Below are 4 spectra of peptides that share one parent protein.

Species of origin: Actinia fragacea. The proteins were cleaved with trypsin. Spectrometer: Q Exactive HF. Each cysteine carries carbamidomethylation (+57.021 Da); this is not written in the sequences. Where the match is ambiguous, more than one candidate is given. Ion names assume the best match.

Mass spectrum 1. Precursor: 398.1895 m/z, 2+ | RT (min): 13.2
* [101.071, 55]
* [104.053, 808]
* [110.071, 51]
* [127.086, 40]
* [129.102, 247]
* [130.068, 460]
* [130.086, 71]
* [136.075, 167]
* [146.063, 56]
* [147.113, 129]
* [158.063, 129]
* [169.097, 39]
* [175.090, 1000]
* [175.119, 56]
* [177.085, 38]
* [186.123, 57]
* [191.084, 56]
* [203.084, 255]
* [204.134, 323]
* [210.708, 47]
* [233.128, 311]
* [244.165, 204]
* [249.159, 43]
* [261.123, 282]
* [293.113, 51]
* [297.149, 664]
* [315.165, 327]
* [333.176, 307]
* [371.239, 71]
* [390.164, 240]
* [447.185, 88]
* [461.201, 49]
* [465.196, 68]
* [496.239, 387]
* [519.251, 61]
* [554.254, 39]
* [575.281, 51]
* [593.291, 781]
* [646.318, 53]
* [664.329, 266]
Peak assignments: 147.113 y1 +K, 204.134 y2 +G, 333.176 y3 +E, 496.239 y4 +Y, 593.291 y5 +P, 297.149 y5++, 664.329 y6 +A, 203.084 b2 +MA, 129.102 y1-H2O, 130.086 y1-NH3, 186.123 y2-H2O, 315.165 y3-H2O, 575.281 y5-H2O, 646.318 y6-H2O, 175.090 a2, 169.097 internal AP, 233.128 internal PY-CO, 261.123 internal PY, 293.113 internal YE, 390.164 internal PYE, 447.185 internal PYEG, 461.201 internal APYE, 104.053 imm M, 136.075 imm Y
Potential peptides:
  MAPYEGK 99%

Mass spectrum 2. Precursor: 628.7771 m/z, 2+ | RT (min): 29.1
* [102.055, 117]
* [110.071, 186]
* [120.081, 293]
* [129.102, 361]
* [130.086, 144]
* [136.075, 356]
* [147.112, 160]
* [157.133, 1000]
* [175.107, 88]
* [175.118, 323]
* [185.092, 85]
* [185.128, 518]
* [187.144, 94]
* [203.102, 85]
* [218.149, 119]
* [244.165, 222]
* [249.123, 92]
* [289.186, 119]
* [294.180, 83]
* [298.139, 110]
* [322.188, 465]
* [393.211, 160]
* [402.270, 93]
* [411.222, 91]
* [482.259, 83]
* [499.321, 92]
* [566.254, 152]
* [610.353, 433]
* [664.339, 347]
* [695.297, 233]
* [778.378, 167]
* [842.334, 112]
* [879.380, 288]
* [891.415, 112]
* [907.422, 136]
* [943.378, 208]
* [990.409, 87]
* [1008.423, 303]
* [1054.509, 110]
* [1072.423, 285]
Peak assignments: 175.118 y1 +R, 322.188 y2 +F, 566.254 y4 +ED, 695.297 y5 +E, 842.334 y6 +M[Oxidation], 943.378 y7 +T, 1072.423 y8 +E, 185.128 b2 +AI, 879.380 y7-CH4SO, 1008.423 y8-CH4SO, 157.133 a2, 102.055 imm E, 120.081 imm F
Potential peptides:
  AIETM[Oxidation]EEDFR 99%

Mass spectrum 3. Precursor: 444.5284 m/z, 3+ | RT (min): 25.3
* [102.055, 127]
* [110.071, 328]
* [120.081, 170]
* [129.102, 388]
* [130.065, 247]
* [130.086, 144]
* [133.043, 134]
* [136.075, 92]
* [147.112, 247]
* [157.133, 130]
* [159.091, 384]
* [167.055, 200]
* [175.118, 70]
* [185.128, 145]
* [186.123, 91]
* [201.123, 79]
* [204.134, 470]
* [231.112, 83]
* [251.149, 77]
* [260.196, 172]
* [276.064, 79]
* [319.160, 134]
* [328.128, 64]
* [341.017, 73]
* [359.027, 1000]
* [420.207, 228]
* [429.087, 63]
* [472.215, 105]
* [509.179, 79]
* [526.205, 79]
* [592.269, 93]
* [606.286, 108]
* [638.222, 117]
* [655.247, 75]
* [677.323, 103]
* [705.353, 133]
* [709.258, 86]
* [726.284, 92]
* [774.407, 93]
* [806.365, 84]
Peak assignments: 147.112 y1 +K, 204.134 y2 +G, 319.160 y3 +D, 420.207 y4 +T, 606.286 y5 +W, 677.323 y6 +A, 806.365 y7 +E, 472.215 y8++ +H, 276.064 b2 +CD, 526.205 b4 +IH, 655.247 b5 +E, 328.128 b5++, 726.284 b6 +A, 129.102 y1-H2O, 130.086 y1-NH3, 186.123 y2-H2O, 133.043 a1, 251.149 internal IH, 102.055 imm E, 110.071 imm H, 159.091 imm W
Potential peptides:
  CDIHEAWTDGK 99%

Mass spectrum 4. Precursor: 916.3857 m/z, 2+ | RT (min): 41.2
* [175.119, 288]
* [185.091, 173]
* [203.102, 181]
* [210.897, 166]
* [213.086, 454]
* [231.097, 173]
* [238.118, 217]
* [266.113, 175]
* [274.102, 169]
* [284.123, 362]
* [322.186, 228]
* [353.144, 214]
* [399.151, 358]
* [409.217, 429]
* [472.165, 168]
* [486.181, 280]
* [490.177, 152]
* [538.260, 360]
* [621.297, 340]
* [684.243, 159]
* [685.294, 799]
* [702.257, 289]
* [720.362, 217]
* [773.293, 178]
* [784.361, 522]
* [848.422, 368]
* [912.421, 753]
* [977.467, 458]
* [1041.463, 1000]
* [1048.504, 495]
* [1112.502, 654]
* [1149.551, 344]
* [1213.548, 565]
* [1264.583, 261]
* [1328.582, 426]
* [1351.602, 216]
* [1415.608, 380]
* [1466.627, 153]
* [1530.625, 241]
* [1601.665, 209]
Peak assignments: 175.119 y1 +R, 322.186 y2 +F, 409.217 y3 +S, 538.260 y4 +E, 685.294 y5 +M[Oxidation], 784.361 y6 +V, 912.421 y7 +Q, 1041.463 y8 +E, 1112.502 y9 +A, 1213.548 y10 +T, 1328.582 y11 +D, 1415.608 y12 +S, 1530.625 y13 +D, 1601.665 y14 +A, 231.097 b2 +ET, 621.297 y5-CH4SO, 720.362 y6-CH4SO, 848.422 y7-CH4SO, 977.467 y8-CH4SO, 1048.504 y9-CH4SO, 1149.551 y10-CH4SO, 1264.583 y11-CH4SO, 1351.602 y12-CH4SO, 1466.627 y13-CH4SO, 213.086 b2-H2O, 284.123 b3-H2O, 399.151 b4-H2O, 486.181 b5-H2O, 702.257 b7-H2O, 773.293 b8-H2O, 203.102 a2, 274.102 internal ADS
Potential peptides:
  ETADSDTAEQVM[Oxidation]ESFR 99%

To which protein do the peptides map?
Alpha-actinin-1-like (LOC116297027, A0A6P8HXB0, Actinia tenebrosa).

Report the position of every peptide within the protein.
AIETMEEDFR (47-56), CDIHEAWTDGK (398-408), ETADSDTAEQVMESFR (807-822), MAPYEGK (852-858).

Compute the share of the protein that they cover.
44 of its 880 residues (5%).